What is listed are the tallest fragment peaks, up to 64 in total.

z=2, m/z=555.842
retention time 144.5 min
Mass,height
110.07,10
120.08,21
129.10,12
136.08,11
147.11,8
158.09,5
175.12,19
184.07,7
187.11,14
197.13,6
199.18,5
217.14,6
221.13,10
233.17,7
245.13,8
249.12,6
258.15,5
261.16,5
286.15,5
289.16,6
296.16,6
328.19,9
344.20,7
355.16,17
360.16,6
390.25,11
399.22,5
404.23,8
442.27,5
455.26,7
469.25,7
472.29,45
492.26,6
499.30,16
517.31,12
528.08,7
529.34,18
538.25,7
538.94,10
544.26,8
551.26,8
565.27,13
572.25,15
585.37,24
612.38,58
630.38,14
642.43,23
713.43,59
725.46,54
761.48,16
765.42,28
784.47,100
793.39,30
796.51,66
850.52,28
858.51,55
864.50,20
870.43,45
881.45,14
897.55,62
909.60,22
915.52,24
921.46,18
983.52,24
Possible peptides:
1. FLAHLLQLR (probable, 90%)
Modified residues: none
Share of listed intensity explained: 13%
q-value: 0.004
Source protein: AMP deaminase (BN1205_062920, V4ZET5)
Position in protein: 210-218
Precursor neutral mass: 1109.669 Da
Matched peaks:
- Imm-H, 110.07
- Imm-F, 120.08
- y1-NH3, 158.09
- y1, 175.12
- a2, 233.17
- b2, 261.16
- y6 2+, 390.25
- b4, 469.25
- y4, 529.34
- y5, 642.43
- y7, 850.52
Apparently also in the isolation window: DVLAQLPSLR (2+, m/z 556.33): b3 328.19, b4 399.22, y4 472.29, y5 585.37, y6 713.43, y8 897.55

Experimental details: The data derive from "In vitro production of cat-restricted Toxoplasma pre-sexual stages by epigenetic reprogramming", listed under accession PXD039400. Species in the dataset: Homo sapiens and Toxoplasma gondii RH. Protease: trypsin. The peptides were measured on Q Exactive HF.